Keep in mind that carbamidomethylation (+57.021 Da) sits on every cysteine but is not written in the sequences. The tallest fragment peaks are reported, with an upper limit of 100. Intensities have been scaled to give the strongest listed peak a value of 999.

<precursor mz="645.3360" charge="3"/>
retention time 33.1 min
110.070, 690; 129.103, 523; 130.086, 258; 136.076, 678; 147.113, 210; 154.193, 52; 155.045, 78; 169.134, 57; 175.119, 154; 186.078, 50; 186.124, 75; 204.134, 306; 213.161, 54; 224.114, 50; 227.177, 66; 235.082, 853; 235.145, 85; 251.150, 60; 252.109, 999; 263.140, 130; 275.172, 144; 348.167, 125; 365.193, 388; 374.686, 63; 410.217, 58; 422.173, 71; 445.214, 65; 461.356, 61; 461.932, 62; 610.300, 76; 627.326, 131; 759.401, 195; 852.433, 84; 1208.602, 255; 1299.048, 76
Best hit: NHLVYVAGPSHGQEVAAGK, 90%
Theoretical neutral mass: 1932.9806 Da; Explained intensity: 86%; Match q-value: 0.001; Source protein: Glycerol-3-phosphate dehydrogenase [NAD(P)+] (gpsA, S6A2N2); Observed mass: 1932.986 Da
Ion assignments:
y1	147.113
y2	204.134
y3	275.172
y8	759.401
y13	1208.602
b2	252.109
b3	365.193
b5	627.326
y1-H2O	129.103
y1-NH3	130.086
y2-H2O	186.124
b2-NH3	235.082
b3-NH3	348.167
b5-NH3	610.300
a2	224.114
internal LV	213.161
internal VY-CO	235.145
internal HL	251.150
internal VY	263.140
imm H	110.070
imm Y	136.076

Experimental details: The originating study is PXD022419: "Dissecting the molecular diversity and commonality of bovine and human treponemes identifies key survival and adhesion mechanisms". Experimental condition: organism: Treponema pedis; material: cell pellet. The sample was digested using trypsin. The mass spectrometer was Q Exactive.